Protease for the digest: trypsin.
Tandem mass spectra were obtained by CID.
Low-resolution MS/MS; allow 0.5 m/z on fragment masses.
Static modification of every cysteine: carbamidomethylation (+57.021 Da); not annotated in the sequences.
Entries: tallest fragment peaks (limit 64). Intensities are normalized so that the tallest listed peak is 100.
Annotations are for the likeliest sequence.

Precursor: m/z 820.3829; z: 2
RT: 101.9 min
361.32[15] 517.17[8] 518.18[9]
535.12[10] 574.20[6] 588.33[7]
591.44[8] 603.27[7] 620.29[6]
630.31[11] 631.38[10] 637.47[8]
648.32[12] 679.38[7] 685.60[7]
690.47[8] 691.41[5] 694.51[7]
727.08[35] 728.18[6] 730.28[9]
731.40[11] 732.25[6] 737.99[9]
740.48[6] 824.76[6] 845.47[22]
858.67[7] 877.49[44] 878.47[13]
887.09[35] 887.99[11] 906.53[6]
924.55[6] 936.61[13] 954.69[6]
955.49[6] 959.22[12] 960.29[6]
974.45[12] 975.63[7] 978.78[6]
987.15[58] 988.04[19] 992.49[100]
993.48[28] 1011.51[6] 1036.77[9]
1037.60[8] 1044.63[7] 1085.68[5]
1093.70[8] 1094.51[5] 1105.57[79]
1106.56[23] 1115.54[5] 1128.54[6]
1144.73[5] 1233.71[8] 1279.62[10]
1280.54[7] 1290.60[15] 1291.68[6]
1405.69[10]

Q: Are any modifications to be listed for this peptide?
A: None.

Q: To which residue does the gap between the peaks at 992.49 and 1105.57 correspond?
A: The two peaks differ by 113.08; this matches leucine or isoleucine (L/I), residue mass 113.08.

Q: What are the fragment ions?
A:
361.32,y3
517.17,b5-H2O
518.18,b5-NH3
535.12,b5
588.33,y5
620.29,a6
630.31,b6-H2O
648.32,b6
731.40,y6-NH3
732.25,y6-NH3 M+1
737.99,y13-H2O++
877.49,y7
878.47,y7 M+1
974.45,y8-H2O
975.63,y8-H2O M+1
992.49,y8
993.48,y8 M+1
1105.57,y9
1106.56,y9 M+1
1233.71,y10
1279.62,b11
1280.54,b11 M+1
1290.60,y11
1291.68,y11 M+1
1405.69,y12

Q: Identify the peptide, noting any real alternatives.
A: FSDGQLDECNLTLK - 0.99

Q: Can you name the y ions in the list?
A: y3, y5, y7, y8, y9, y10, y11 and y12.

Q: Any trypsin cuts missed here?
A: None present.